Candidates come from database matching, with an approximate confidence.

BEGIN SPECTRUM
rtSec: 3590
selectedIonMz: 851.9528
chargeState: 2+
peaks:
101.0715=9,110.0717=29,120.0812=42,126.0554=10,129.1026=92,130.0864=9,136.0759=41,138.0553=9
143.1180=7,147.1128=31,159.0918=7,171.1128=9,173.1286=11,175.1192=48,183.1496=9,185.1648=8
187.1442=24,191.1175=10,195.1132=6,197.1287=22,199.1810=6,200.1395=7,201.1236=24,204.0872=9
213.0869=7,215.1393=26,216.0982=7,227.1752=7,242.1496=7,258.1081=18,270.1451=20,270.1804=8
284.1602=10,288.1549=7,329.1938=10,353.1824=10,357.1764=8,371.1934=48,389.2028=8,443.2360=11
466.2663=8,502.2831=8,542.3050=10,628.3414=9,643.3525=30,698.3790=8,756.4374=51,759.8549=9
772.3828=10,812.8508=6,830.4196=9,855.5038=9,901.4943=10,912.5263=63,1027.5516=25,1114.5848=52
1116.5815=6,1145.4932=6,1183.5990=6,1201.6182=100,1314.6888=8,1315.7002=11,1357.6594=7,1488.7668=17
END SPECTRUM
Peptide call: ITSSLSSDGVLTVNGPR - very strong, 99%
Molecular formula: C71H123N21O27 | Precursor error: +0.8 ppm | Matched intensity: 55% | Protein: Alpha-crystallin B chain (CRYAB, P02511) | Taxon: Homo sapiens | Precursor neutral mass: 1701.891 Da | Stretches of unproven order: I1-T2, G15-P16
What each peak is:
mz,ion
1201.6182,y12
912.5263,y9
1114.5848,y11
756.4374,y7
175.1192,y1
371.1934,b4-H2O
643.3525,y6
215.1393,b2
1027.5516,y10
201.1236,internal SL
187.1442,a2
197.1287,b2-H2O
270.1451,internal SSL-H2O
1488.7668,y15
173.1286,internal SL-CO
443.2360,y4
284.1602,b3-H2O
329.1938,y3
542.3050,y5
855.5038,y8
389.2028,b4
502.2831,b5
270.1804,internal GVL
288.1549,internal SSL
1183.5990,y12-H2O

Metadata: In terms of species, the sample is from Homo sapiens. Conditions of this sample: material: kidney tissue; method: LC-MS/MS, Q Exactive HF. MS/MS fragmentation: HCD.